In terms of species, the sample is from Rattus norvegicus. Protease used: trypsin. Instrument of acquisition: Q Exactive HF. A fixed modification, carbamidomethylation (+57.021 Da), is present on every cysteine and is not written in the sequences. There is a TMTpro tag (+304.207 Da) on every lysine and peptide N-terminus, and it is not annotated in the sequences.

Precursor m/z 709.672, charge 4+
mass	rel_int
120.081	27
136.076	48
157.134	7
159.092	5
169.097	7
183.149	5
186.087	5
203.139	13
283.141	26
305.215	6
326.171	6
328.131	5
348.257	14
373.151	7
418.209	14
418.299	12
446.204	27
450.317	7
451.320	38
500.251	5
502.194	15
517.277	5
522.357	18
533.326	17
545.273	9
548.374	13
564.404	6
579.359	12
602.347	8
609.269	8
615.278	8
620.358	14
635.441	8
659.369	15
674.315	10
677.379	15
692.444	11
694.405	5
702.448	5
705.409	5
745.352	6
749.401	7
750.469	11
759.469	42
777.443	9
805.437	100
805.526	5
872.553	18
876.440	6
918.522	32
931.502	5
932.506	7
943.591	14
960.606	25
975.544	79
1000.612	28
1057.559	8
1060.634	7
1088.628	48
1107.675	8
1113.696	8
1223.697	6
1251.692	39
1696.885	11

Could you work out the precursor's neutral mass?
2834.659 Da, which is the difference m/z − 1.00728 multiplied by 4.

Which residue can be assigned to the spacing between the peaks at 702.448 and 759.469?
That is a gap of 57.021, so it matches glycine (G) (residue mass 57.021).

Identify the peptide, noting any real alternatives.
  LINGGIAGLVGVTCVFPIDLAK (0.99)

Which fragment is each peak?
120.081 imm. F
305.215 whole tag
326.171 internal PID
418.299 b1
451.320 y1
522.357 y2
635.441 y3
702.448 b4
750.469 y4
759.469 b5
872.553 b6
943.591 b7
960.606 y6
1000.612 b8
1107.675 y7
1113.696 b9
Another precursor seems to contribute: LDSGQLGLYPANYVEAI (3+), giving y2 203.139, b2 533.326, b3 620.358, b4 677.379, b5 805.437, b6 918.522, b7 975.544, b8 1088.628, b9 1251.692, b13 1696.885